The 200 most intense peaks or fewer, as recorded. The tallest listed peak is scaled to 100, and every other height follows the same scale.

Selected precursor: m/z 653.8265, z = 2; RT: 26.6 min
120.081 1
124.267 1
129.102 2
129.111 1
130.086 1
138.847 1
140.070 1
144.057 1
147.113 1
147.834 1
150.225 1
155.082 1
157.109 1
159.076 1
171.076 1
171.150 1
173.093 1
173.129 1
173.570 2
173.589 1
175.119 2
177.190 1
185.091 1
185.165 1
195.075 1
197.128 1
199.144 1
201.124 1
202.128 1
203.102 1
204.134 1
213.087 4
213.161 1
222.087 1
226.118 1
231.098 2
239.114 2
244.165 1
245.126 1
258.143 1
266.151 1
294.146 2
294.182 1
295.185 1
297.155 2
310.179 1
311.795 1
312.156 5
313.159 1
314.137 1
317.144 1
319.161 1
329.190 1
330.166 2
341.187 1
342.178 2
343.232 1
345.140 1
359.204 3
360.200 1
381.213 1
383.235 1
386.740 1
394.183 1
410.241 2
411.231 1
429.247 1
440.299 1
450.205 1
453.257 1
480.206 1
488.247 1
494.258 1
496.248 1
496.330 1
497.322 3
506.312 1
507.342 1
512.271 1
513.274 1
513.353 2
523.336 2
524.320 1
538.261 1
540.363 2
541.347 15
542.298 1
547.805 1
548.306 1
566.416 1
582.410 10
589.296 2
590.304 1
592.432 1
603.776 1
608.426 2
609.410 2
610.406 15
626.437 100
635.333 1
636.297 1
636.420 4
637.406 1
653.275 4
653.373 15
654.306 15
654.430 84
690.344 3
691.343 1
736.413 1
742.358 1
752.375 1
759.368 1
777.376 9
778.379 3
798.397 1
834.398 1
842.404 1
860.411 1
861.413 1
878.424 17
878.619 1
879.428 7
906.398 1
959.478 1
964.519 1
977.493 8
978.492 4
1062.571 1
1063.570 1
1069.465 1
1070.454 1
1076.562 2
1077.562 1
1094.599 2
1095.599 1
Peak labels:
| m/z | ion |
|---|---|
| 175.12 | y1 |
| 359.20 | y3 |
| 488.25 | y4 |
| 589.30 | y5 |
| 690.34 | y6 |
| 777.38 | y7 |
| 878.42 | y8 |
| 977.49 | y9 |
| 1076.56 | y10 |
| 231.10 | b2 |
| 330.17 | b3 |
| 157.11 | y1-H2O |
| 245.13 | y2-NH3 |
| 342.18 | y3-NH3 |
| 759.37 | y7-H2O |
| 860.41 | y8-H2O |
| 959.48 | y9-H2O |
| 213.09 | b2-H2O |
| 312.16 | b3-H2O |
| 512.27 | b5-H2O |
| 203.10 | a2 |
| 314.14 | int(EPS) |
| 313.16 | b3-H2O iso1 |
| 513.27 | b5-H2O iso1 |
| 590.30 | y5 iso1 |
| 691.34 | y6 iso1 |
| 778.38 | y7 iso1 |
| 861.41 | y8-H2O iso1 |
| 879.43 | y8 iso1 |
| 978.49 | y9 iso1 |
| 1077.56 | y10 iso1 |
Leading candidate: ETVVTSTTEPSR
Probability: 99%
Monoisotopic mass: 1305.6412 Da | Explained intensity: 20% | Bonds covered: 9 of 11 | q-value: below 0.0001 | Source protein: Glucosidase 2 subunit beta (Prkcsh, O08795) | Organism: Mus musculus | Observed mass: 1305.638 Da

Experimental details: Species of origin: Mus musculus. The sample: material: lacrimal gland; strain: NOR/LtJ (NOD-derived); health: Sjögren's disease model (dry eye); time: 38 weeks of age; extract: urea lysate, S-Trap tryptic digest. Proteins were digested with trypsin. Instrument and fragmentation method: Orbitrap Fusion ETD, HCD.